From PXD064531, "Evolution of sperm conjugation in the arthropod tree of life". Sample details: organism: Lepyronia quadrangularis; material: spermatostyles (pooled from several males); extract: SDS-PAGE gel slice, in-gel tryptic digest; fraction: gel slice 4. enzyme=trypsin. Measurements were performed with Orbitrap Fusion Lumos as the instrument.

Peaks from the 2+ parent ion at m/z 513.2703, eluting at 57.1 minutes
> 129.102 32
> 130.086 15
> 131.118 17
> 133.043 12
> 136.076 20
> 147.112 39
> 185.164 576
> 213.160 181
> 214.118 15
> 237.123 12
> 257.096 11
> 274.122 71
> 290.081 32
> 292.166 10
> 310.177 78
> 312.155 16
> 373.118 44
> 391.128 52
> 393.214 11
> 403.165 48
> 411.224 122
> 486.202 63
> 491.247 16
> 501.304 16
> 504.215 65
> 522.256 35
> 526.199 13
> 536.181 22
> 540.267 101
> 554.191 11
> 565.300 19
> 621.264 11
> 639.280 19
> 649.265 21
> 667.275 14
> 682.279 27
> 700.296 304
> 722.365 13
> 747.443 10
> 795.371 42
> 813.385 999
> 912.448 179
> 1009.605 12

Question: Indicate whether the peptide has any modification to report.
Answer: Yes, list carbamidomethylation on C4.

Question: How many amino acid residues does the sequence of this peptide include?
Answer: Length: 8 residues.

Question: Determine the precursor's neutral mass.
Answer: With 1.00728 as the proton mass, (m/z − 1.00728) × 2 = 1024.526 Da.

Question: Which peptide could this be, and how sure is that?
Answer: LVLC[Carbamidomethyl]ETYK, probability 99%

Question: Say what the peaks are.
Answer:
y1: 147.112
y2: 310.177
y3: 411.224
y4: 540.267
y5: 700.296
y6: 813.385
y7: 912.448
b2: 213.160
y1-H2O: 129.102
y1-NH3: 130.086
y2-H2O: 292.166
y3-H2O: 393.214
y4-H2O: 522.256
y6-H2O: 795.371
a2: 185.164
LC[Carbamidomethyl] internal: 274.122
C[Carbamidomethyl]E internal: 290.081
C[Carbamidomethyl]ET-H2O internal: 373.118
C[Carbamidomethyl]ET internal: 391.128
LC[Carbamidomethyl]E internal: 403.165
LC[Carbamidomethyl]ET internal: 504.215
C[Carbamidomethyl]ETY internal: 554.191
imm. C(cam): 133.043
imm. Y: 136.076

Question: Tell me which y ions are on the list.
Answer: y1, y2, y3, y4, y5, y6 and y7.

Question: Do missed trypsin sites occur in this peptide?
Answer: Missed sites: 0.

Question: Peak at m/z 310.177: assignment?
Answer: The peak at m/z 310.177 is the ion y2, which here means the last 2 residues (YK), charge 1+.

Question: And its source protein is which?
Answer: Glutamine synthetase (g.23103, A0A1B6EY34, Cuerna arida), residues 117 to 124; number of other genes with the same peptide: 2.